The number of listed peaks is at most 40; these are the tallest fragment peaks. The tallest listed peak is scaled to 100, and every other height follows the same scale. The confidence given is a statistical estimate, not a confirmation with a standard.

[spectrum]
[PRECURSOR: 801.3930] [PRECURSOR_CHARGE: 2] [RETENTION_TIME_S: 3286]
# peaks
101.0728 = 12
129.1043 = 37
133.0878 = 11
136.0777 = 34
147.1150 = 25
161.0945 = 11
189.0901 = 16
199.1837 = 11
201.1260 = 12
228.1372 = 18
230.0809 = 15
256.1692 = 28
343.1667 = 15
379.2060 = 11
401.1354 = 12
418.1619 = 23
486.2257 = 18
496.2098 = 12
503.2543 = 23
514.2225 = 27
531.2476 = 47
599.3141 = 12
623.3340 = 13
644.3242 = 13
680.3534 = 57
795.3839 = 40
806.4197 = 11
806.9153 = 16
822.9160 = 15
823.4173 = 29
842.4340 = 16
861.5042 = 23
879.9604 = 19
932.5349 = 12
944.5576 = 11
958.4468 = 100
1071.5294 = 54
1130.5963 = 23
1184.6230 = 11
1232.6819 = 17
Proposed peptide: TSDNLIYN[+0.9840]GPFTMK
How sure: 99%
Chemical formula: C71H108N16O24S
Calculated mass: 1600.7443 Da
Mass error: +16.9 ppm
Cleavages seen: 9 of 13
From protein: Peptide ABC transporter substrate-binding protein (oppA, A0A1D2KMJ9)
Residues: 209-222
Protein's organism: Brochothrix thermosphacta
Fragment ions:
129.1043 y1-H2O
136.0777 immonium Y
147.1150 y1
161.0945 a2
189.0901 b2
228.1372 internal-NL
230.0809 internal-DN
343.1667 internal-DNL
379.2060 y3
401.1354 b4-NH3
418.1619 b4
503.2543 a5
514.2225 b5-NH3
531.2476 b5
623.3340 y5
644.3242 b6
680.3534 y6
795.3839 y7
958.4468 y8
1071.5294 y9
1184.6230 y10

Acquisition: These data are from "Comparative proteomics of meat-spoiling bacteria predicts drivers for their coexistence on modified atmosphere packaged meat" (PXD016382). Recorded for this sample: material: bacterial cells; medium: meat simulation medium; time: exponential growth phase. The digesting enzyme was trypsin. Spectra from Q Exactive HF-X, fragmentation method HCD.